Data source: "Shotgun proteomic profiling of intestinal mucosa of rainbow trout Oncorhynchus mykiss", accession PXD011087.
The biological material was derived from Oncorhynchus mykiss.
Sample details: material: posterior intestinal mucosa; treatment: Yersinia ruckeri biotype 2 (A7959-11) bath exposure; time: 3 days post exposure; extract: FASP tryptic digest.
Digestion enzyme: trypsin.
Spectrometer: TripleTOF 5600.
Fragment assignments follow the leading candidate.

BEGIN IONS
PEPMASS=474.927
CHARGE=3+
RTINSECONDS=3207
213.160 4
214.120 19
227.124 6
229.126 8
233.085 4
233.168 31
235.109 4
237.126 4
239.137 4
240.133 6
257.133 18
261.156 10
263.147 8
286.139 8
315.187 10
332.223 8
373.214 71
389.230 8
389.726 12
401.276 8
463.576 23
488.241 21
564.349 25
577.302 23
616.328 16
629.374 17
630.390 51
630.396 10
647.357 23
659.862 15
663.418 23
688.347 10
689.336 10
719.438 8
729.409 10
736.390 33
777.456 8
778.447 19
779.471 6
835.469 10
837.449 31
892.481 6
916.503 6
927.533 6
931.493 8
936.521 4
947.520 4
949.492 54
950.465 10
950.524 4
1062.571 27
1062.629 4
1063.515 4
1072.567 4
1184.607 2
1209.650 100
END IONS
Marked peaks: [(1209.650, "y10"), (373.214, "y3"), (949.492, "y8"), (1062.571, "y9"), (488.241, "y4"), (214.120, "b2"), (616.328, "y5"), (729.409, "y6"), (931.493, "y8-H2O"), (892.481, "y7")]
Call: NVFIGYLKDPEK
ID confidence: uncertain
Competing matches: NVFLGYLKDPEK (outside chance)
Neutral mass: 1421.759 Da